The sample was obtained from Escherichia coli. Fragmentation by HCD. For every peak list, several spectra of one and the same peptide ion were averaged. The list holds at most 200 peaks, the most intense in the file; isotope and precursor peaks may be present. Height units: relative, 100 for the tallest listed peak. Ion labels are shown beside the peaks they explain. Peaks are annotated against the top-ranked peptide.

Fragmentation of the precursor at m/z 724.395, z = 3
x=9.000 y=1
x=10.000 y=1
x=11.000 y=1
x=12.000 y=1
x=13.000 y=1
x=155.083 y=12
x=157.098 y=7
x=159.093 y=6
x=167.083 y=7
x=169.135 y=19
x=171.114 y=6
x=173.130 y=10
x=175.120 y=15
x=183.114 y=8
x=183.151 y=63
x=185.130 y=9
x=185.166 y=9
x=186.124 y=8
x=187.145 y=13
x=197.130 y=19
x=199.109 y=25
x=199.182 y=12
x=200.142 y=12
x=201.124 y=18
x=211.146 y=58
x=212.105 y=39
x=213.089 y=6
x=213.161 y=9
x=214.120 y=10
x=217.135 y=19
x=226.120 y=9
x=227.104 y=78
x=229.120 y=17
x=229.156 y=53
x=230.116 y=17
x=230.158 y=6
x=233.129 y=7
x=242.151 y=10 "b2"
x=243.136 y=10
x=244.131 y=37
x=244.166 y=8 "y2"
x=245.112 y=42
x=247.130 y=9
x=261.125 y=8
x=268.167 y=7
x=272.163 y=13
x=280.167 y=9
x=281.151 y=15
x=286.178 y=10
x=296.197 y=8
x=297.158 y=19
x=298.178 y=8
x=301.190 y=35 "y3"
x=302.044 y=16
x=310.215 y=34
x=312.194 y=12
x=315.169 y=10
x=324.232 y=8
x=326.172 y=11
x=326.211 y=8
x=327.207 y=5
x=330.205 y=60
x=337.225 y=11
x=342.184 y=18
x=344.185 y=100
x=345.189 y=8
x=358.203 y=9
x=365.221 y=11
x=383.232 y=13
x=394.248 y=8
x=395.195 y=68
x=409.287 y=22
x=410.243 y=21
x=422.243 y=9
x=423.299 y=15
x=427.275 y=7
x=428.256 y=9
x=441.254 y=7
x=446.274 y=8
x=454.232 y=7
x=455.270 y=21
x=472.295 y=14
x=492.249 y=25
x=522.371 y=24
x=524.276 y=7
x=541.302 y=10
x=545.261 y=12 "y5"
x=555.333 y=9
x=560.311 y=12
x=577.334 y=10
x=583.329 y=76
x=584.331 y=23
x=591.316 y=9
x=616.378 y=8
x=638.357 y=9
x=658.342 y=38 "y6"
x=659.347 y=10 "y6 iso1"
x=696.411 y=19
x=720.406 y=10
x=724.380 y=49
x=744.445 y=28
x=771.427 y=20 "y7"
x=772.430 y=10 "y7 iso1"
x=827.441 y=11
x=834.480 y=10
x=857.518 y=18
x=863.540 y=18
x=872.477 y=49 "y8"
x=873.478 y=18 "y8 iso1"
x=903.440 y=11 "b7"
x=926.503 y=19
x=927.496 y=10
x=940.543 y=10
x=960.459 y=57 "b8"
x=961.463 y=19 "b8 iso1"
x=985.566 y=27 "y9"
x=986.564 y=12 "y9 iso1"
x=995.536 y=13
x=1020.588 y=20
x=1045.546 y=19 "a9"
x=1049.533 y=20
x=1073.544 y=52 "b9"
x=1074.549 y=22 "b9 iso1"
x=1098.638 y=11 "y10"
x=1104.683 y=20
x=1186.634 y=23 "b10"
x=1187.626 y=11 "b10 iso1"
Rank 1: IQDR(+43.01)FAEGILLTLIEDGPK, probability 99%
Monoisotopic mass: 2170.1634 Da | Source protein: NADPH-dependent aldehyde reductase YqhD (yqhD, Q46856) | Protein positions: 212-230 | Residues the ladder does not order: I1-Q2, D3-E7, E15-D16, P18-K19